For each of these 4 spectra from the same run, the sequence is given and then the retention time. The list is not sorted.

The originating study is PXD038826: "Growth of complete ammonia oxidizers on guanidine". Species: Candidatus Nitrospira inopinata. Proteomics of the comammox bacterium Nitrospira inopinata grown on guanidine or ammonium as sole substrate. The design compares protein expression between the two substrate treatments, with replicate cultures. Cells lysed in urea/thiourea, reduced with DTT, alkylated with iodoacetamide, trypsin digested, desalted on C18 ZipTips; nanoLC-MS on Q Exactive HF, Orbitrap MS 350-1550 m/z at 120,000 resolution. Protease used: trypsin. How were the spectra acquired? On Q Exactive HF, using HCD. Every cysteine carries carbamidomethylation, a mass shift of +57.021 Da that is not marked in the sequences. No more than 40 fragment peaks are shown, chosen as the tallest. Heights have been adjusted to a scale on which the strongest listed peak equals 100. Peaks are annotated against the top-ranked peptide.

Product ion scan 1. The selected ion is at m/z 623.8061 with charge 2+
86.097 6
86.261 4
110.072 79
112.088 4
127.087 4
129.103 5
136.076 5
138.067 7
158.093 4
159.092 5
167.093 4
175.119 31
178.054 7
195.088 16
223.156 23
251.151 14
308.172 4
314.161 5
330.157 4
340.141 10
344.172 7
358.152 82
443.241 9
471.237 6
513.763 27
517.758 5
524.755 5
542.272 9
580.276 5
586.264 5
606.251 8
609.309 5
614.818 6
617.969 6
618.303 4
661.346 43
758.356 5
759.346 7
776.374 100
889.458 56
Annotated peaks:
m/z 776.374: y7
m/z 358.152: b3
m/z 110.072: immonium H
m/z 889.458: y8
m/z 661.346: y6
m/z 175.119: y1
m/z 513.763: y9 2+
m/z 223.156: int(HI-CO)
m/z 195.088: int(GH)
m/z 251.151: int(HI)
m/z 340.141: b3-H2O
m/z 443.241: a4
m/z 542.272: y10 2+
m/z 759.346: y7-NH3
m/z 86.097: immonium L/I
m/z 471.237: b4
m/z 136.076: immonium Y
m/z 586.264: b5
m/z 308.172: int(GHI)
m/z 158.093: y1-NH3
m/z 330.157: a3
m/z 167.093: int(GH-CO)
m/z 112.088: immonium R-NH3
Best candidate: YGHIN(+0.98)GVQAMR [99%]
RT (min): 17.8

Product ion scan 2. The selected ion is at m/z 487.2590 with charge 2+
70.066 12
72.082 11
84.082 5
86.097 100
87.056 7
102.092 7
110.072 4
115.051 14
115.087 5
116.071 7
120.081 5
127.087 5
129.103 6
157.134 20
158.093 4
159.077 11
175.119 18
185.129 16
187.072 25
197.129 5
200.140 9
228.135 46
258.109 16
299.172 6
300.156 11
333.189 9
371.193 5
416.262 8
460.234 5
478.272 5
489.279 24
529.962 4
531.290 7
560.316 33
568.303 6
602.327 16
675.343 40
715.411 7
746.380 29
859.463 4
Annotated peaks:
m/z 86.097: immonium L/I
m/z 228.135: b2
m/z 675.343: y7
m/z 560.316: y6
m/z 746.380: y8
m/z 187.072: int(AD)
m/z 489.279: y5
m/z 157.134: int(LA-CO)
m/z 175.119: y1
m/z 185.129: int(LA)
m/z 258.109: int(ADA)
m/z 115.051: b1
m/z 159.077: int(SA)
m/z 72.082: immonium V
m/z 300.156: int(LAD)
m/z 333.189: y3
m/z 200.140: a2
m/z 87.056: a1
m/z 299.172: b3
m/z 371.193: int(LADA)
m/z 158.093: y1-NH3
m/z 859.463: y9
Best candidate: (+43.01)-ALADAGVSAR [85%] or something else [15%]
RT (min): 30.4

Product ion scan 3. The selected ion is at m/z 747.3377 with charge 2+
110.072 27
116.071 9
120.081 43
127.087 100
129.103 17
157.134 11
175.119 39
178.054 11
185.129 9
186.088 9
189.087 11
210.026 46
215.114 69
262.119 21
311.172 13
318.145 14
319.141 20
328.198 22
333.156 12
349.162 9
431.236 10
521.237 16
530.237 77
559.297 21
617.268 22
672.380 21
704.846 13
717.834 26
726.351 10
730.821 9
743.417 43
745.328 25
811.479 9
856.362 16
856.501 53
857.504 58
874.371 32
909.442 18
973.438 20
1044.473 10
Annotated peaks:
m/z 530.237: y5
m/z 120.081: immonium F
m/z 874.371: y9
m/z 110.072: immonium H
m/z 745.328: y8
m/z 617.268: y6
m/z 319.141: y2
m/z 973.438: y10
m/z 856.362: y9-H2O
m/z 521.237: b5
m/z 318.145: b3-H2O
m/z 333.156: int(FNA)
m/z 189.087: b2
m/z 1044.473: y11
m/z 349.162: int(PGGH)
Best candidate: TSFNAVEGASPGGHY [99%]
RT (min): 28.0

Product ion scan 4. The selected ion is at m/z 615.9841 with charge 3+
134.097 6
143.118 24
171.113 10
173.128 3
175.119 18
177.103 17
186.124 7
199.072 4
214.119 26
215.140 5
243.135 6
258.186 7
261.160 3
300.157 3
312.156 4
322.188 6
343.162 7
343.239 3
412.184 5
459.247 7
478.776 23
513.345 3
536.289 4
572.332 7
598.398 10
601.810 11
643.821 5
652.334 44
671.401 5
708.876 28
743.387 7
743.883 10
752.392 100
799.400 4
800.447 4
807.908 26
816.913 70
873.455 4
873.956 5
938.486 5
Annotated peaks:
m/z 752.392: y12 2+
m/z 816.913: y13 2+
m/z 652.334: y10 2+
m/z 708.876: y11 2+
m/z 807.908: y13-H2O 2+
m/z 214.119: b2
m/z 478.776: y7 2+
m/z 175.119: y1
m/z 601.810: y9 2+
m/z 743.883: y12-NH3 2+
m/z 186.124: a2
m/z 459.247: y3
m/z 743.387: y12-H2O 2+
m/z 343.162: b3
m/z 572.332: y4
m/z 243.135: int(LE)
m/z 322.188: y2
m/z 412.184: b4-H2O
m/z 215.140: int(LT)
m/z 873.956: y14 2+ 13C
m/z 671.401: y5
m/z 643.821: y10-NH3 2+
m/z 536.289: y8 2+
m/z 873.455: y14 2+
m/z 800.447: y6
Best candidate: (+43.01)-GLESLTMDREVLHFR [85%] or something else [15%]
RT (min): 50.3